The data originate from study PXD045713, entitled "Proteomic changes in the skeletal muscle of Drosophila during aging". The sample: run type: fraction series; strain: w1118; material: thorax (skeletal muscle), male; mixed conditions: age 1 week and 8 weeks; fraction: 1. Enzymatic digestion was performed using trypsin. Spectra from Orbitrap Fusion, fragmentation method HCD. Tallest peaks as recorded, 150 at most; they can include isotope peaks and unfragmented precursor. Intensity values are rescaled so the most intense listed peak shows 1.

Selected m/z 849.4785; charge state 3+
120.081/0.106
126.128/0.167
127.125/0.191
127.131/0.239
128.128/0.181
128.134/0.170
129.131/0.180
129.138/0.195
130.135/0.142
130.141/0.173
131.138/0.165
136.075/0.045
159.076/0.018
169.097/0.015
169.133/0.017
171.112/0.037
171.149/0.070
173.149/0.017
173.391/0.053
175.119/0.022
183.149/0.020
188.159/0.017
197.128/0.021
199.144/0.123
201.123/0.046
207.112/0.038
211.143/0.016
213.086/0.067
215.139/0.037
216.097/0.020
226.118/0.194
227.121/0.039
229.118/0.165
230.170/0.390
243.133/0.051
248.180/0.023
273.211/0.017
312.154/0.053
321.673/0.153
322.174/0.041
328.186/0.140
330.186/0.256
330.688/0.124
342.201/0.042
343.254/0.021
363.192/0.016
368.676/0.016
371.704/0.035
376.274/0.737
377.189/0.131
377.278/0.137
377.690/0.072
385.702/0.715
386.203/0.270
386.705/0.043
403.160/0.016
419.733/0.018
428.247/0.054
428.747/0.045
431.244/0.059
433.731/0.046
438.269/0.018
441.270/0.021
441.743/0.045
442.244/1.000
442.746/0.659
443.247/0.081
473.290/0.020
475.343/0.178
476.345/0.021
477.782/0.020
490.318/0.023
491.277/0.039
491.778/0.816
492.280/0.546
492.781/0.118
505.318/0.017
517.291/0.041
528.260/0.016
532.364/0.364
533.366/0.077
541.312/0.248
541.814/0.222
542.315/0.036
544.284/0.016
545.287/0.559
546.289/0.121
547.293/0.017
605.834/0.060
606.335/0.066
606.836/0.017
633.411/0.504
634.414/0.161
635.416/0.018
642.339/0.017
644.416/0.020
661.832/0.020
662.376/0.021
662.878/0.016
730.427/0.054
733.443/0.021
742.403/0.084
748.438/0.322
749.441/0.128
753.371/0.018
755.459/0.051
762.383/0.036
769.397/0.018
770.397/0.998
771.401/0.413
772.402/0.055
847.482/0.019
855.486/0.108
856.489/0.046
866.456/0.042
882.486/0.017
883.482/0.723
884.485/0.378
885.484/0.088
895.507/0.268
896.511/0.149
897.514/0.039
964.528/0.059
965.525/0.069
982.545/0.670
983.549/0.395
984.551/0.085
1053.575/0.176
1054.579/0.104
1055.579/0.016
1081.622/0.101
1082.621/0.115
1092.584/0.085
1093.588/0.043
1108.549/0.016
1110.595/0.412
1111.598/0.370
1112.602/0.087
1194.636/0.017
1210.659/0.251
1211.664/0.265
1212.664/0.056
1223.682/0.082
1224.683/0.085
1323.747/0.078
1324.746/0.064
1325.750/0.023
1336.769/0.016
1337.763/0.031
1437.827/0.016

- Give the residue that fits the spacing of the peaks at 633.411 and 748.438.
  The residue mass of aspartate (D) is 115.027, which matches the gap of 115.027.

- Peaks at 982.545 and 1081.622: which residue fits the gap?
  The spacing of 99.077 matches valine (V), whose residue mass is 99.068.

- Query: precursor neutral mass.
  2545.414 Da, the result of (m/z minus 1.00728) times 3.

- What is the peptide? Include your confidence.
  (+229.16)-SNNPQIVVELIGASFDTGVK(+229.16) (confident)

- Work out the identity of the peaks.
  F immonium 120.08
tag reporter 126.13
tag reporter 127.13
tag reporter 127.13
tag reporter 128.13
tag reporter 128.13
tag reporter 129.13
tag reporter 129.14
tag reporter 130.14
tag reporter 130.14
tag reporter 131.14
internal AS 159.08
internal IG 171.11
internal VV-CO 171.15
internal VV 199.14
internal VE-CO 201.12
internal EL-CO 215.14
internal GAS 216.10
internal PQ 226.12
internal PQ isotope 227.12
internal VE 229.12
intact tag 230.17
internal EL 243.13
internal VVE 328.19
internal VEL 342.20
y1 376.27
y1 isotope 377.28
b2 431.24
internal PQIV 438.27
internal IVVE 441.27
y2 475.34
y2 isotope 476.35
y7 2+ 491.78
y7 2+ isotope 492.28
y7 2+ 2nd isotope 492.78
a3 517.29
b3-NH3 528.26
y3 532.36
y3 isotope 533.37
b3 545.29
b3 isotope 546.29
b3 2nd isotope 547.29
y4 633.41
y4 isotope 634.41
y4 2nd isotope 635.42
b4 642.34
y5-H2O 730.43
a5 742.40
y5 748.44
y5 isotope 749.44
b5-NH3 753.37
b5 770.40
b5 isotope 771.40
b5 2nd isotope 772.40
a6 855.49
a6 isotope 856.49
b6-NH3 866.46
b6 883.48
b6 isotope 884.49
b6 2nd isotope 885.48
y6 895.51
y6 isotope 896.51
y6 2nd isotope 897.51
b7-NH3 965.53
b7 982.55
b7 isotope 983.55
b7 2nd isotope 984.55
y8 1053.58
y8 isotope 1054.58
y8 2nd isotope 1055.58
b8 1081.62
b8 isotope 1082.62
y9-H2O 1092.58
y9-H2O isotope 1093.59
y9 1110.60
y9 isotope 1111.60
y9 2nd isotope 1112.60
b9 1210.66
b9 isotope 1211.66
b9 2nd isotope 1212.66
y10 1223.68
y10 isotope 1224.68
b10 1323.75
b10 isotope 1324.75
b10 2nd isotope 1325.75
y11 1336.77

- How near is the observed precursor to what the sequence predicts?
  Error in ppm: -0.8 (calculated m/z 849.4792).

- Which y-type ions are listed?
  y1, y2, y3, y4, y5, y6, y7, y8, y9, y10 and y11.

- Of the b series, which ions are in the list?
  b2, b3, b4, b5, b6, b7, b8, b9 and b10.

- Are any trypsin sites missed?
  No missed cleavages.